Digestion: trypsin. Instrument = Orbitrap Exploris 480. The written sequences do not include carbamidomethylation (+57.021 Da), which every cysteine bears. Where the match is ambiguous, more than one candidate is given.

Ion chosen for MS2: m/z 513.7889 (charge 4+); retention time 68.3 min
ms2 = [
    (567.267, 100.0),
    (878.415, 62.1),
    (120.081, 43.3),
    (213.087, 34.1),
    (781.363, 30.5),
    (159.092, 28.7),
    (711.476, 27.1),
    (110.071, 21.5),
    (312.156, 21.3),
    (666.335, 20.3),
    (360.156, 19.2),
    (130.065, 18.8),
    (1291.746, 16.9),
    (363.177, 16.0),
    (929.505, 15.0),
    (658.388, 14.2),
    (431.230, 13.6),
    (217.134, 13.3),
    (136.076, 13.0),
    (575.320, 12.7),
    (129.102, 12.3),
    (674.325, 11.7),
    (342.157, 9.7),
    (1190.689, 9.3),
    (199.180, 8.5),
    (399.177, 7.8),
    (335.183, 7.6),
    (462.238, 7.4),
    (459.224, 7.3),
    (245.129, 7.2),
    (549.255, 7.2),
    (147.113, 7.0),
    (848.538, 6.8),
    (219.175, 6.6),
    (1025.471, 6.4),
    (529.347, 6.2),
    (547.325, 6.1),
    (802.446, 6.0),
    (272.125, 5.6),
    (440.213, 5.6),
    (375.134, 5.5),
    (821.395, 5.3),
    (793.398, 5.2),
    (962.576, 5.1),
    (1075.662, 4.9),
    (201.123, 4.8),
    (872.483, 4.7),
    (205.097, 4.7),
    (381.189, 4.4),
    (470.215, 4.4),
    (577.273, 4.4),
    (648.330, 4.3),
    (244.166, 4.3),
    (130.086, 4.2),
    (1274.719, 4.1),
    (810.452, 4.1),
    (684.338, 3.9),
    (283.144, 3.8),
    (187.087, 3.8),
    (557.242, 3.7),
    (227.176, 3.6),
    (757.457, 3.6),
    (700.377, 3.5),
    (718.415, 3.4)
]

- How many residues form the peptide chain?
  18 residues.

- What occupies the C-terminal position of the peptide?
  K, lysine.

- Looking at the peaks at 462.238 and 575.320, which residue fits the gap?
  Spacing 113.082 -> leucine or isoleucine (L/I), residue mass 113.084.

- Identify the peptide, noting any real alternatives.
  KFGEIWTDLNHPILAGLK
Estimated probability: 0.99
Runners-up: none found

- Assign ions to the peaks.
  immonium H 110.071; immonium F 120.081; y1-H2O 129.102; y1-NH3 130.086; y1 147.113; immonium W 159.092; b4 462.238; a5 547.325; b5 575.320; y7 711.476; y8 848.538; y9 962.576; y10 1075.662; y11 1190.689; y12-NH3 1274.719; y12 1291.746

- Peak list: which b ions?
  b4 and b5.

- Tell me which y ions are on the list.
  y1, y7, y8, y9, y10, y11 and y12.